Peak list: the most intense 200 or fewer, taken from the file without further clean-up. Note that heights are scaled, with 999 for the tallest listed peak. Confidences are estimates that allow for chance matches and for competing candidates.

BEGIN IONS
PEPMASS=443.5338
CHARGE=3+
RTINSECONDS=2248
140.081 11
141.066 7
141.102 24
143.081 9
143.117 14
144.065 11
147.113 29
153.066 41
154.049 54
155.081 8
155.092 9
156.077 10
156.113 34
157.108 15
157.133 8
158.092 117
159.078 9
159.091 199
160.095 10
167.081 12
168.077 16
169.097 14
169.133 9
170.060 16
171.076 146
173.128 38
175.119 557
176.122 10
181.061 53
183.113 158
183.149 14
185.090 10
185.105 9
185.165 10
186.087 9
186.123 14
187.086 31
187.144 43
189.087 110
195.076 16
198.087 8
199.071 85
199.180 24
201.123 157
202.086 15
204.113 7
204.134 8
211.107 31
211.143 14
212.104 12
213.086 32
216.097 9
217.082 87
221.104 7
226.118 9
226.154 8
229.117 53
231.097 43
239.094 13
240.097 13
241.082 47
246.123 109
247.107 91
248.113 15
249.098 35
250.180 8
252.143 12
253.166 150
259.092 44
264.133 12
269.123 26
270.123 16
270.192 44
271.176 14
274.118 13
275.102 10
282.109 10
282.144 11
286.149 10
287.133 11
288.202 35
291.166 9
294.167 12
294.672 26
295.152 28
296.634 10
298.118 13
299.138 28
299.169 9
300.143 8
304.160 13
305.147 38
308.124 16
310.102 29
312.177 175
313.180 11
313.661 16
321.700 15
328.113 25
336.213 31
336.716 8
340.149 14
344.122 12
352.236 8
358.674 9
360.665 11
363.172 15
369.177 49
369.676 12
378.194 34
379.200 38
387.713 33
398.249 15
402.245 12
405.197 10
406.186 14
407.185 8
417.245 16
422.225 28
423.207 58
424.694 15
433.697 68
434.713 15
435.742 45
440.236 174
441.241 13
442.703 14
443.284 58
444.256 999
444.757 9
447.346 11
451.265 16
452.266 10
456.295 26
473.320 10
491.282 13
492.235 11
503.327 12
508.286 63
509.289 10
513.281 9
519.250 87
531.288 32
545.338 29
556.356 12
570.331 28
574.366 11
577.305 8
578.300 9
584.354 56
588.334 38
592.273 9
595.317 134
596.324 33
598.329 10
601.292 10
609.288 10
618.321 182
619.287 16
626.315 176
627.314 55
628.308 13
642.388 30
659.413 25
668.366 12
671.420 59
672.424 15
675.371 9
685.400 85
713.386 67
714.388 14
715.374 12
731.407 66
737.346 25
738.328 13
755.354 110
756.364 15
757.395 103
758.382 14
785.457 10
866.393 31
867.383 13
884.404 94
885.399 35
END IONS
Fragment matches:
* 175.119 = y1
* 312.177 = y2
* 440.236 = y3
* 626.315 = y4
* 313.661 = y4^2
* 755.354 = y5
* 884.404 = y6
* 492.235 = y7^2
* 217.082 = b2
* 157.108 = y1-H2O
* 158.092 = y1-NH3
* 294.167 = y2-H2O
* 295.152 = y2-NH3
* 422.225 = y3-H2O
* 423.207 = y3-NH3
* 609.288 = y4-NH3
* 305.147 = y4-NH3^2
* 737.346 = y5-H2O
* 738.328 = y5-NH3
* 369.177 = y5-H2O^2
* 866.393 = y6-H2O
* 433.697 = y6-H2O^2
* 199.071 = b2-H2O
* 328.113 = b3-H2O
* 189.087 = a2
* 159.091 = imm(W)
* 160.095 = imm(W)+i
* 176.122 = y1+i
* 313.180 = y2+i
* 369.676 = y5-H2O^2+i
* 441.241 = y3+i
* 627.314 = y4+i
* 756.364 = y5+i
* 885.399 = y6+i
ID: ESEVEEWQHR (confident, 99%)
Modified residues: none
Monoisotopic mass: 1327.5793 Da
Share of listed intensity explained: 33%
Bond coverage: 8 of 9
Organism: Equus caballus
Neutral mass: 1327.580 Da
Residues whose order the peaks leave open: E1-S2
Likely interfering peptide: QGLPLSSGK (2+, m/z 443.75): y1 147.113, b2 186.087, y2 204.134, y3 291.166, b3 299.169, y5 491.282, y6 588.334

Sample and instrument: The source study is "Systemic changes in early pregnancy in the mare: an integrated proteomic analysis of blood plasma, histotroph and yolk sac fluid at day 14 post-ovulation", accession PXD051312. The sample originates from Equus caballus. Digestion enzyme: trypsin. MS/MS fragmentation: HCD.